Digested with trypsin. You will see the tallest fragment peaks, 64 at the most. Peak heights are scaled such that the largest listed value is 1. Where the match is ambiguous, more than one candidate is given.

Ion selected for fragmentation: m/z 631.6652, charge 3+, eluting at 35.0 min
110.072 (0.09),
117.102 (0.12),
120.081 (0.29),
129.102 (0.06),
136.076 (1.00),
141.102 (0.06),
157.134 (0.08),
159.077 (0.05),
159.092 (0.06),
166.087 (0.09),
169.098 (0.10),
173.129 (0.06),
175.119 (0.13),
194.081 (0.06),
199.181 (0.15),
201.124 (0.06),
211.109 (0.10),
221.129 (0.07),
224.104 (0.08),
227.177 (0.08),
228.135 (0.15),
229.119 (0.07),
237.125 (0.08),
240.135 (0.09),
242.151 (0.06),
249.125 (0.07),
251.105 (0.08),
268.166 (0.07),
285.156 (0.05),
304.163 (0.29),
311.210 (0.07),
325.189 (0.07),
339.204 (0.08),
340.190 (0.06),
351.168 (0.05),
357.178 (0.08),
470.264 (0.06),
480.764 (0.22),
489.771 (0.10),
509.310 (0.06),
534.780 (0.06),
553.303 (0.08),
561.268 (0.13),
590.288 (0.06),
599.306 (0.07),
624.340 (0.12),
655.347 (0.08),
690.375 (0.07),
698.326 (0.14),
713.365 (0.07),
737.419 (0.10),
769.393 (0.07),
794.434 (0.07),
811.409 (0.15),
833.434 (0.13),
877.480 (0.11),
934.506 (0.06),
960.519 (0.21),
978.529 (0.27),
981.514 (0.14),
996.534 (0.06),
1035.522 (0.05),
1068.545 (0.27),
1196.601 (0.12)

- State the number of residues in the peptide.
  Number of residues: 18.

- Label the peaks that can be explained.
  immonium H (110.072), y1 (175.119), b2-17 (211.109), b2 (228.135), internal GAL (242.151), b3 (285.156), y2 (304.163), internal DLQ (357.178), internal LDLQ (470.264), y10^2 (534.780), y5 (561.268), y11-17^2 (590.288), y12^2 (655.347), y6 (698.326), y7 (811.409), y16^2 (833.434), y9 (981.514), y10 (1068.545), y11 (1196.601)

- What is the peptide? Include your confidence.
  VQGALDLQSGILHAADER
P(correct): 99%

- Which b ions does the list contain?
  b2 and b3.